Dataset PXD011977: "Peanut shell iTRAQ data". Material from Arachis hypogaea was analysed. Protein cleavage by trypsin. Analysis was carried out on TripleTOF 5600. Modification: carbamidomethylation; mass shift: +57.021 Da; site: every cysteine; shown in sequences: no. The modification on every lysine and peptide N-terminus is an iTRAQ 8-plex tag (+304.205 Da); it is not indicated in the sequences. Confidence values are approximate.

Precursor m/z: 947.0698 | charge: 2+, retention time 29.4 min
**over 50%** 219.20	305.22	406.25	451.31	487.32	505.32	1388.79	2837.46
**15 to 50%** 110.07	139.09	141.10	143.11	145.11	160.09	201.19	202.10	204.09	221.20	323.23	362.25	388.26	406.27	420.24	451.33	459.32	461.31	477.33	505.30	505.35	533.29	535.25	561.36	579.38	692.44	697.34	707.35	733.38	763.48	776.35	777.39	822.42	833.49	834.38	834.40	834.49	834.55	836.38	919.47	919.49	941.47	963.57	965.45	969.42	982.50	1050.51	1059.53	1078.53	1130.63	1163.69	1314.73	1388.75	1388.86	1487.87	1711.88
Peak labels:
ion	m/z
y(1)	451.31
y(2)	579.38
y(3)	692.44
y(4)	763.48
y(5)	834.55
y(6)	963.57
y(8)	1163.69
y(10)	1388.79
y(11)	1487.87
b(1)	406.25
b(2)	505.32
b(8)	1130.63
b(10)	1314.73
b(2)-H2O	487.32
a(2)	477.33
Top candidate: TVPQSIEAALQK
Reliability: 99%
Calculated mass: 1892.1192 Da
Bonds covered: 9 of 11
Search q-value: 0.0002
Precursor neutral mass: 1892.125 Da
Order not fixed by the main ion series: P3-Q4, S5-I6